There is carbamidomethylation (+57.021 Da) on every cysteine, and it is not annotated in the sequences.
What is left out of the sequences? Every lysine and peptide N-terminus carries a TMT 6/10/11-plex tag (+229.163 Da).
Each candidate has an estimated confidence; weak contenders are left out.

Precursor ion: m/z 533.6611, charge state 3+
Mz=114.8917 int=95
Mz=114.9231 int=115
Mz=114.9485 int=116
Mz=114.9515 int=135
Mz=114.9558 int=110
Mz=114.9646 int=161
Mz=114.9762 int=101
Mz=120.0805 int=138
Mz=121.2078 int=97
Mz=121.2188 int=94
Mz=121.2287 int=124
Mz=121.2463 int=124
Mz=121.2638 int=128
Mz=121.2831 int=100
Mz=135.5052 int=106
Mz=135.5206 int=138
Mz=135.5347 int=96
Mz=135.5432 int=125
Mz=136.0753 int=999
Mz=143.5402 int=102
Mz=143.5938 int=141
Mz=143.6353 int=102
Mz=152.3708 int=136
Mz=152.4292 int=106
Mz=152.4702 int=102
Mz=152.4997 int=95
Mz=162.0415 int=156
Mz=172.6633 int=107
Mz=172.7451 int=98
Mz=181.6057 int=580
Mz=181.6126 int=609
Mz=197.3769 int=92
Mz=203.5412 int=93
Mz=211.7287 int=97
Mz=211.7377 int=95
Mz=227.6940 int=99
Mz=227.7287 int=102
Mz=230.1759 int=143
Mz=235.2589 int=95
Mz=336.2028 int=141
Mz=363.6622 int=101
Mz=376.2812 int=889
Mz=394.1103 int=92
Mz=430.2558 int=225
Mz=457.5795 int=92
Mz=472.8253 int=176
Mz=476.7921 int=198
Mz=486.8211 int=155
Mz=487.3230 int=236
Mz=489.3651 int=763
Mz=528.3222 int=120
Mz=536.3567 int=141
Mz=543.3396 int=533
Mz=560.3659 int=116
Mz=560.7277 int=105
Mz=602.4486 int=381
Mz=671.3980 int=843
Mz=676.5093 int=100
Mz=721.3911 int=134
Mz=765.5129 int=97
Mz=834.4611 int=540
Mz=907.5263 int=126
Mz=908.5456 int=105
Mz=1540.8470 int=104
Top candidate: EAIQYYLLK
Reliability: 0.99
Mods: only the fixed ones
Formula: C71[13C]8H125N13[15N]2O19
Calculated mass: 1597.9485 Da
Intensity explained: 41%
Backbone bonds with an ion: 7 of 8
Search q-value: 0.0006
Source protein: Ribonucleoside-diphosphate reductase 1 subunit alpha (nrdA, P00452)
Residues: 545-553
Measured neutral mass: 1597.961 Da
Termini: one end was not made by the enzyme
Order not shown by the fragments: E1-A2
Identified fragments:
Mz=114.8917 int=95 annotation=n/a
Mz=114.9231 int=115 annotation=n/a
Mz=114.9485 int=116 annotation=n/a
Mz=114.9515 int=135 annotation=n/a
Mz=114.9558 int=110 annotation=n/a
Mz=114.9646 int=161 annotation=n/a
Mz=114.9762 int=101 annotation=n/a
Mz=120.0805 int=138 annotation=n/a
Mz=121.2078 int=97 annotation=n/a
Mz=121.2188 int=94 annotation=n/a
Mz=121.2287 int=124 annotation=n/a
Mz=121.2463 int=124 annotation=n/a
Mz=121.2638 int=128 annotation=n/a
Mz=121.2831 int=100 annotation=n/a
Mz=135.5052 int=106 annotation=n/a
Mz=135.5206 int=138 annotation=n/a
Mz=135.5347 int=96 annotation=n/a
Mz=135.5432 int=125 annotation=n/a
Mz=136.0753 int=999 annotation=imm. Y
Mz=143.5402 int=102 annotation=n/a
Mz=143.5938 int=141 annotation=n/a
Mz=143.6353 int=102 annotation=n/a
Mz=152.3708 int=136 annotation=n/a
Mz=152.4292 int=106 annotation=n/a
Mz=152.4702 int=102 annotation=n/a
Mz=152.4997 int=95 annotation=n/a
Mz=162.0415 int=156 annotation=n/a
Mz=172.6633 int=107 annotation=n/a
Mz=172.7451 int=98 annotation=n/a
Mz=181.6057 int=580 annotation=n/a
Mz=181.6126 int=609 annotation=n/a
Mz=197.3769 int=92 annotation=n/a
Mz=203.5412 int=93 annotation=n/a
Mz=211.7287 int=97 annotation=n/a
Mz=211.7377 int=95 annotation=n/a
Mz=227.6940 int=99 annotation=n/a
Mz=227.7287 int=102 annotation=n/a
Mz=230.1759 int=143 annotation=n/a
Mz=235.2589 int=95 annotation=n/a
Mz=336.2028 int=141 annotation=n/a
Mz=363.6622 int=101 annotation=n/a
Mz=376.2812 int=889 annotation=y1
Mz=394.1103 int=92 annotation=n/a
Mz=430.2558 int=225 annotation=b2
Mz=457.5795 int=92 annotation=n/a
Mz=472.8253 int=176 annotation=n/a
Mz=476.7921 int=198 annotation=n/a
Mz=486.8211 int=155 annotation=n/a
Mz=487.3230 int=236 annotation=n/a
Mz=489.3651 int=763 annotation=y2
Mz=528.3222 int=120 annotation=n/a
Mz=536.3567 int=141 annotation=n/a
Mz=543.3396 int=533 annotation=b3
Mz=560.3659 int=116 annotation=n/a
Mz=560.7277 int=105 annotation=n/a
Mz=602.4486 int=381 annotation=y3
Mz=671.3980 int=843 annotation=b4
Mz=676.5093 int=100 annotation=n/a
Mz=721.3911 int=134 annotation=n/a
Mz=765.5129 int=97 annotation=y4
Mz=834.4611 int=540 annotation=b5
Mz=907.5263 int=126 annotation=n/a
Mz=908.5456 int=105 annotation=n/a
Mz=1540.8470 int=104 annotation=n/a

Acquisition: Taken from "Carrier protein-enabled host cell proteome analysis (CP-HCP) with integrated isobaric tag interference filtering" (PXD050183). The sample material stems from Escherichia coli. The study tests how a high-abundance recombinant protein (BSA) interferes with quantification of E. coli host cell proteins in TMT-multiplexed carrier-proteome experiments. It compares MS2 and MS3 (SPS with real-time search) acquisition methods and introduces an interference detection channel to flag co-isolation and co-fragmentation. Recorded for this sample: strain: DH5-alpha; material: cell lysate digest; medium: LB broth. The sample was digested using trypsin. Instrument: Orbitrap Fusion (fragmentation by HCD).